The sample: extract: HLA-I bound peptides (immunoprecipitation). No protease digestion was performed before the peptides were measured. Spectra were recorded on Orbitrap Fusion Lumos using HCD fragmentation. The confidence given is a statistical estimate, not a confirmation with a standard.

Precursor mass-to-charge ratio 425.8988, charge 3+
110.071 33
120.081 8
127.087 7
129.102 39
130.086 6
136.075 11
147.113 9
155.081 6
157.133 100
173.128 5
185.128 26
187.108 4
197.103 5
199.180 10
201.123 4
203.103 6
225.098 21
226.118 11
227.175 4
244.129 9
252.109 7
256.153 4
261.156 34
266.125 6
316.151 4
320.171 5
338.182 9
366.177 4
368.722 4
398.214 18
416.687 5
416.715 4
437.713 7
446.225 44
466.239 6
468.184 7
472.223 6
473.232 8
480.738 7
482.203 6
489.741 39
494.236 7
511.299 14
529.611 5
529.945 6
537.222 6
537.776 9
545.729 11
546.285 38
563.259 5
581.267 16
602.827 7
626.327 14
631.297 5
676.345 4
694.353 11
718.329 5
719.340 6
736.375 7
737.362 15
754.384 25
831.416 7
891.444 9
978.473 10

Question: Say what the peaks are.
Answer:
110.07 → immonium H
129.10 → y1-H2O
130.09 → y1-NH3
147.11 → y1
157.13 → a2
173.13 → internal LS-CO
185.13 → b2
197.10 → internal SH-CO
199.18 → internal LL-CO
201.12 → internal LS
225.10 → internal SH
227.18 → internal LL
244.13 → y2-NH3
252.11 → internal HN
256.15 → y4(2+)
261.16 → y2
266.13 → internal HQ
320.17 → internal LSH-H2O
338.18 → internal LSH
366.18 → internal DIH
398.21 → y3
437.71 → y7-NH3(2+)
446.23 → y7(2+)
466.24 → internal LSHQ
468.18 → internal SHQD
480.74 → y8-H2O(2+)
489.74 → y8(2+)
494.24 → internal HQDI
511.30 → y4
546.29 → y9(2+)
602.83 → y10(2+)
626.33 → y5
736.38 → y6-H2O
737.36 → y6-NH3
754.38 → y6
891.44 → y7
978.47 → y8

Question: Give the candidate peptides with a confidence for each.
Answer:
  ALLSHQDIHNK | 99%

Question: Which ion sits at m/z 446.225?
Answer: The ion observed at m/z 446.225 is y7(2+). It represents the last 7 residues (HQDIHNK), charge 2+.

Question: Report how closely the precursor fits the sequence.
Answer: That is an error of +1.1 ppm, since the calculated m/z is 425.8983.